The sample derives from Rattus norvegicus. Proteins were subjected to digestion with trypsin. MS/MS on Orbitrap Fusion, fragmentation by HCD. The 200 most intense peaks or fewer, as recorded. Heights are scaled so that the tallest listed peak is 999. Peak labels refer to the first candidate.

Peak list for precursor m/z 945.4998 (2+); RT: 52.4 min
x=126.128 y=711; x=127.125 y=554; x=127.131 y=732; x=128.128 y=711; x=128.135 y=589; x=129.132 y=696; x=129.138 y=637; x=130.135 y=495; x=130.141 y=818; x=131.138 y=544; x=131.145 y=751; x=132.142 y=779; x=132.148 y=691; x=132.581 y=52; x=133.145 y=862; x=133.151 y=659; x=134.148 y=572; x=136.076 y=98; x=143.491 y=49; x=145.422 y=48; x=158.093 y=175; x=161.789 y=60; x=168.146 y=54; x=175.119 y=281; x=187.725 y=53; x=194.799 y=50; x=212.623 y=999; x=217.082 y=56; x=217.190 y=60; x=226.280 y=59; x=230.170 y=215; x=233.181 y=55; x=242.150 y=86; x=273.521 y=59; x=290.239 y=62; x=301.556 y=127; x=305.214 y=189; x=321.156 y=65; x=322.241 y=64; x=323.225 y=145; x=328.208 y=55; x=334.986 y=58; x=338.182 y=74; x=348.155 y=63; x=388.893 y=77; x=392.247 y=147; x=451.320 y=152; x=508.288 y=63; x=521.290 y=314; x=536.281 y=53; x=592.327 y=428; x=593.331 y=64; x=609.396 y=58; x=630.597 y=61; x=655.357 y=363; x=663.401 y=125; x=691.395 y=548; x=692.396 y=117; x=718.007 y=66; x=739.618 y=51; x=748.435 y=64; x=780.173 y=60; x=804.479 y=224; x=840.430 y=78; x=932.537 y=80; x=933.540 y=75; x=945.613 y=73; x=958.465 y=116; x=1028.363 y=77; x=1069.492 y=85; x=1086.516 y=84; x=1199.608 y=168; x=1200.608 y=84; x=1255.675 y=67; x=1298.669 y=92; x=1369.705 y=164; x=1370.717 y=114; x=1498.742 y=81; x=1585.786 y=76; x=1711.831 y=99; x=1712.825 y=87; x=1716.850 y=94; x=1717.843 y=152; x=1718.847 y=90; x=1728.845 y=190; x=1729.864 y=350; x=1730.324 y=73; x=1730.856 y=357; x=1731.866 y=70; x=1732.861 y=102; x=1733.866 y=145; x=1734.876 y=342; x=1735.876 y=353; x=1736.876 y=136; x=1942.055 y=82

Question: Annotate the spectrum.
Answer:
175.119	y1
338.182	y2
508.288	y4
655.357	y5
958.465	y8
1086.516	y9
1199.608	y10
1298.669	y11
1369.705	y12
1498.742	y13
392.247	b1
521.290	b2
592.327	b3
691.395	b4
804.479	b5
932.537	b6
158.093	y1-NH3
321.156	y2-NH3
1069.492	y9-NH3
663.401	a4
217.082	int(SE)
242.150	int(LQ)
348.155	int(EFA)
136.076	immonium Y
305.214	intact tag
126.128	tag reporter
127.125	tag reporter
127.131	tag reporter
128.128	tag reporter
128.135	tag reporter
129.132	tag reporter
129.138	tag reporter
130.135	tag reporter
130.141	tag reporter
131.138	tag reporter
131.145	tag reporter
132.142	tag reporter
132.148	tag reporter
133.145	tag reporter
133.151	tag reporter
134.148	tag reporter
593.331	b3 M+1
692.396	b4 M+1
933.540	b6 M+1
1200.608	y10 M+1
1370.717	y12 M+1

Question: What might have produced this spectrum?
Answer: (tmtpro)-SEAVLQSSEFAVYR
P(correct): 99%
Alternative assignments: none

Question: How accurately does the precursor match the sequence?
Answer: We calculate m/z 945.5000, so the error is -0.3 ppm.

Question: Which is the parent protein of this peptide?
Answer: Dystrophin (Dmd, P11530), residues 739 to 752.